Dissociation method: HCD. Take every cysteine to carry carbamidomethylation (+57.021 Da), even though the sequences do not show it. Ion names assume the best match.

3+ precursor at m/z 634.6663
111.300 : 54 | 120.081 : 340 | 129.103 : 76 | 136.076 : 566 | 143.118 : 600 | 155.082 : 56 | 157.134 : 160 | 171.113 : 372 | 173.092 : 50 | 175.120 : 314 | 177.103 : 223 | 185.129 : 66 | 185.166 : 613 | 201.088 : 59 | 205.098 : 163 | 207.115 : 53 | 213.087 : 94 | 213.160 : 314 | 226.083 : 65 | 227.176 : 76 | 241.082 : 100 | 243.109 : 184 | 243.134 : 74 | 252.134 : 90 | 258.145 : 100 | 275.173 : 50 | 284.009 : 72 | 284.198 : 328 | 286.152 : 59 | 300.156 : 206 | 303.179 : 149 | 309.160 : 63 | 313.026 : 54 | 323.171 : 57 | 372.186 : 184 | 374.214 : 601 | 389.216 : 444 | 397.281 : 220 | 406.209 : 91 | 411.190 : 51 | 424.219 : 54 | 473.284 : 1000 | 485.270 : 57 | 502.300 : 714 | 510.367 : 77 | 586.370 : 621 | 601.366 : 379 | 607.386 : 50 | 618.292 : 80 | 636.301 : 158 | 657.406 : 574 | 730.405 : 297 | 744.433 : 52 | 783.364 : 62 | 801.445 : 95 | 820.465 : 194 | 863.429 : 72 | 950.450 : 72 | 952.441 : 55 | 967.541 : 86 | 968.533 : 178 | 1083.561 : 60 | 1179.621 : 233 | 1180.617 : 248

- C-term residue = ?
  Arginine (R).

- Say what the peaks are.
  y1 +R 175.120
y2 +Q 303.179
y3 +A 374.214
y4 +V 473.284
y5 +L 586.370
y6 +A 657.406
y7 +Y 820.465
y8 +F 967.541
y10 +PD 1179.621
b2 +GL 171.113
b3 +E 300.156
y2-17 286.152
a2 143.118
internal PG 155.082
internal AL-28 157.134
internal AT 173.092
internal AL 185.129
internal LV-28 185.166
internal PD 213.087
internal LV 213.160
internal LE 243.134
internal PGP 252.134
internal ALV 284.198
internal PGPA 323.171
internal PGPAT 424.219
immonium F 120.081
immonium Y 136.076
y10+i 1180.617

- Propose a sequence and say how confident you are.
  GLEPGPATPDFYALVAQR
Estimated probability: 0.99

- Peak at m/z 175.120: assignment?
  m/z 175.120 is y1: the last residue (R), charge 1+.